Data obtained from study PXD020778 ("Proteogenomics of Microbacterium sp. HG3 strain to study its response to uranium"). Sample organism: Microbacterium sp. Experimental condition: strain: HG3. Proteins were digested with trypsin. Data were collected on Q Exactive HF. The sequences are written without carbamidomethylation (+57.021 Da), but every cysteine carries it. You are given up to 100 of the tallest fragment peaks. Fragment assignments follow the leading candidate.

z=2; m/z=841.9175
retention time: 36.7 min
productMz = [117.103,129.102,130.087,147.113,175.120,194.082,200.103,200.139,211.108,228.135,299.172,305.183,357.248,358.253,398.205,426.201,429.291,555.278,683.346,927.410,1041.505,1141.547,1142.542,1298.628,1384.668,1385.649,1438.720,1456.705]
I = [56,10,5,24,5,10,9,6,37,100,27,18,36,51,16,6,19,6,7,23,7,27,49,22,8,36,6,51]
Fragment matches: y1+ +K 147.11, y3+ +SA 305.18, y5+ +SY 555.28, y6+ +Q 683.35, y8+ +DE 927.41, y10+ +TI 1141.55, y13+ +SGV 1384.67, b2+ +VQ 228.14, b3+ +A 299.17, y1-H2O+ 129.10, y1-NH3+ 130.09, b2-NH3+ 211.11, b5-NH3+ 426.20, a2+ 200.14, internal QA 200.10
Best hit: VQASGVTIDEQSYSAK, very high, 99%
Mods: none | Calculated mass: 1681.8159 Da | Matched intensity: 46% | Backbone bonds with an ion: 8 of 15 | Observed mass: 1681.820 Da | Order taken from the database: V1-Q2, S4-V6, T7-I8, D9-E10, S12-Y13, S14-A15